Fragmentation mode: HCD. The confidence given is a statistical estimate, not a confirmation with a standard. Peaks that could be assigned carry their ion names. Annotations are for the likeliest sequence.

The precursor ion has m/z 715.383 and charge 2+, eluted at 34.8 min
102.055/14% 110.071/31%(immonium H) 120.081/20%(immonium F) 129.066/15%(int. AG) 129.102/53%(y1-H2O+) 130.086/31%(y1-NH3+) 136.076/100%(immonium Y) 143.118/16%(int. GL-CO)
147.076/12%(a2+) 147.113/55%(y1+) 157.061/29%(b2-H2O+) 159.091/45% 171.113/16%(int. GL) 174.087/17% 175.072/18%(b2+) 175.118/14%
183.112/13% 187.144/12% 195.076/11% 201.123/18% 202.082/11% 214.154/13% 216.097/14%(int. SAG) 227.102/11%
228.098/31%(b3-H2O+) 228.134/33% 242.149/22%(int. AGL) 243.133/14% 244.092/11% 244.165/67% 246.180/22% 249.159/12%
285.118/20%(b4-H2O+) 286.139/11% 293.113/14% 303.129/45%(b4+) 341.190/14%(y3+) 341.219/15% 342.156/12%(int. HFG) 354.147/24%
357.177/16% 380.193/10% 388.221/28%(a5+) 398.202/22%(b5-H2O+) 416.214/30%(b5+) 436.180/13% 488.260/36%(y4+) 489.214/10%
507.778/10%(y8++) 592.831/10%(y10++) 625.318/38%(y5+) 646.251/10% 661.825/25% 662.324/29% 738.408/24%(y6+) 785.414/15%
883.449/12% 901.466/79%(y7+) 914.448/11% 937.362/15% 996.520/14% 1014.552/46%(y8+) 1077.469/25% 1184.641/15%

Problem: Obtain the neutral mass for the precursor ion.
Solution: 1428.751 Da, the result of (m/z minus 1.00728) times 2.

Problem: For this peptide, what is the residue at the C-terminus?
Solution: Lysine (K).

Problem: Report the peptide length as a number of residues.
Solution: Residues: 13.

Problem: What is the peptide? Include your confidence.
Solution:
- SSAGLIYLHFGHK, very strong

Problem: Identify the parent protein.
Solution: MYG1 exonuclease (MYG1, Q9HB07), residues 130 to 142.

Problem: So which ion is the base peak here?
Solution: The ion at m/z 136.076 is immonium Y, corresponding to the immonium ion of tyrosine.

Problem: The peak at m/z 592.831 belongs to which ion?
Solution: Peak m/z 592.831 -> y10++: the last 10 residues (GLIYLHFGHK), charge 2+.

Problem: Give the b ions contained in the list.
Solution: b2, b4 and b5.